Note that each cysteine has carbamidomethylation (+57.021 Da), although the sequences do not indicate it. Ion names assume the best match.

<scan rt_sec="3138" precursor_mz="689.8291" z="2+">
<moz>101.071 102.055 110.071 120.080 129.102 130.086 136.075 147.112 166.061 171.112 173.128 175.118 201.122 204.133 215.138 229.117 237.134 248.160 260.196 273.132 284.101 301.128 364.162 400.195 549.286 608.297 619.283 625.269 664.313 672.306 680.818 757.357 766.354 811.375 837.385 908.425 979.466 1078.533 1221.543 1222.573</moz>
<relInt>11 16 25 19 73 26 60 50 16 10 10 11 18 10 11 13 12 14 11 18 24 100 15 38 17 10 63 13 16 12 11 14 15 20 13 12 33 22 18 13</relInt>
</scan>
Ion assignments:
y1 147.11
y2 204.13
y3 364.16
y6 619.28
y7 766.35
y8 837.39
y9 908.43
y10 979.47
y11 1078.53
y12++ 608.30
b2 301.13
b3 400.20
y1-H2O 129.10
y1-NH3 130.09
a2 273.13
prec-H2O++ 680.82
VA internal 171.11
HV internal 237.13
immonium H 110.07
immonium F 120.08
immonium Y 136.08
Proposed sequence: YHVAAAFPSACGK
Confidence: 99%
Calculated monoisotopic mass: 1377.6500 Da; Explained intensity: 70%; Bonds covered: 10 of 12; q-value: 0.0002; Observed mass: 1377.644 Da; Order not fixed by the main ion series: P8-A10

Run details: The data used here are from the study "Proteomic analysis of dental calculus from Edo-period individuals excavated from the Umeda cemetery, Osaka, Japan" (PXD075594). Sample details: organism: Homo sapiens; material: dental calculus (archaeological). Protein cleavage by trypsin. Instrument used: Q Exactive Plus. Fragmentation used: HCD.